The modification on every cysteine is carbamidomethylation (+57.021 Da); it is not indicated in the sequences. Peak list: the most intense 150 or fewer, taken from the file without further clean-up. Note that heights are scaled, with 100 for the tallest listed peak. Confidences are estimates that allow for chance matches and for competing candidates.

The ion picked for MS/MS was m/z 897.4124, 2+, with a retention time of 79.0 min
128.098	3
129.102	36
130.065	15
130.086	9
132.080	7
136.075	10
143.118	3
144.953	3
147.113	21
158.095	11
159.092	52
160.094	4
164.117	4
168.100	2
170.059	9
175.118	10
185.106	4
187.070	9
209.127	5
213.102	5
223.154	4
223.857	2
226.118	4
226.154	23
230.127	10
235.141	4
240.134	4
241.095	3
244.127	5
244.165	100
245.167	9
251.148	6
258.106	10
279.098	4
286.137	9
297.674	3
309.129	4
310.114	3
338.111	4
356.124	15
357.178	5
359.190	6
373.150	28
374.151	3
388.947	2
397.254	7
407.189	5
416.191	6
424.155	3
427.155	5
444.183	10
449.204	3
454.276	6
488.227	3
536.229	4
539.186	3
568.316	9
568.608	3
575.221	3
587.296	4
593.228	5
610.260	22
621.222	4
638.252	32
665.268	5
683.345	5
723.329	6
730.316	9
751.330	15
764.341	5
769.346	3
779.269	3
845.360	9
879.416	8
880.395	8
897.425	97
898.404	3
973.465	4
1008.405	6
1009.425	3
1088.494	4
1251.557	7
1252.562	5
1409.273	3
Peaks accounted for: 244.165 y2; 159.092 Imm-W; 129.102 y1-H2O; 373.150 b3; 226.154 y2-H2O; 147.113 y1; 230.127 a2; 444.183 b4; 136.075 Imm-Y; 258.106 internal ADA; 286.137 internal DAV; 130.086 y1-NH3; 245.167 y2 iso1; 1251.557 y10; 416.191 a4; 359.190 y3; 407.189 internal YDK; 1252.562 y10 iso1; 587.296 y5; 1088.494 y9; 973.465 y8; 536.229 y9-NH3++; 160.094 Imm-W iso1; 374.151 b3 iso1; 488.227 y4
Proposed sequence: WADAVYDKEEVEDPK, firm, 99%
PTMs: none; Formula: C80H116N18O29; Calculated mass: 1792.8156 Da; Precursor error: -3.0 ppm; Share of listed intensity explained: 45%; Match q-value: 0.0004; Source protein: Fungal lipase-type domain-containing protein (CHLRE_09g390615v5, A0A2K3DE56); Organism: Chlamydomonas reinhardtii; Residues the ladder does not order: W1-D3, K8-E10

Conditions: Source organism: Chlamydomonas reinhardtii. Sample conditions: strain: M32; genotype: wild type; material: isolated cilia. Protein digestion was performed with trypsin. Measured on Q Exactive HF (HCD).